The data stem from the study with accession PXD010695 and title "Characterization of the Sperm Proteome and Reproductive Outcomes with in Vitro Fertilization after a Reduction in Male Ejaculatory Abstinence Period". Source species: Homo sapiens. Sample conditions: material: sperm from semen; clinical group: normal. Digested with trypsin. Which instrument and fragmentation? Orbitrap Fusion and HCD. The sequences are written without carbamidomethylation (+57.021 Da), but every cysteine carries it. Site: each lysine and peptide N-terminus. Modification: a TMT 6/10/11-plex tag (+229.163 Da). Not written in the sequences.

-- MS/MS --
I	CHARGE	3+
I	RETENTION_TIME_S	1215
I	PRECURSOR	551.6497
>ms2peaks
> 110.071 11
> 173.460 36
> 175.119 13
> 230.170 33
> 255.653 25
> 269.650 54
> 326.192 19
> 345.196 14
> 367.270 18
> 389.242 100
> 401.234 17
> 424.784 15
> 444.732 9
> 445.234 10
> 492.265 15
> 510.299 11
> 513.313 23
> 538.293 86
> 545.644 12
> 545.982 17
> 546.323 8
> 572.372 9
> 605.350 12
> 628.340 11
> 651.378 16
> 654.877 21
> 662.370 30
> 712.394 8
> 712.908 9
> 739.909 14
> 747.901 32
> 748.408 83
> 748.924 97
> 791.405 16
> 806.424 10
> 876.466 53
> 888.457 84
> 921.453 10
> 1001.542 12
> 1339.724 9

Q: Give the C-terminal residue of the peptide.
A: Arginine, written R.

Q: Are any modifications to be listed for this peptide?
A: No.

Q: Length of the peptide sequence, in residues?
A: 11 residues in total.

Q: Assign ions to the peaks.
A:
y1 175.12
intact tag 230.17
b1 345.20
y5²⁺ 389.24
b2 492.27
precursor-H2O³⁺ 545.64
precursor-H2O³⁺ 13C 545.98
y3-NH3 572.37
b3 605.35
y10²⁺ 654.88
b4 662.37
b10²⁺ 739.91
b6 876.47

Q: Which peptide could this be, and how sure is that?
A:
- DFIGVDSTGKR [very strong]
Likely also present: GGGHILPYDQPLR, 3+, precursor 551.31. Ions: b3 401.23, y4 513.31, b4 538.29, y5 628.34, b5 651.38, y6 791.41, y7 888.46, y8 1001.54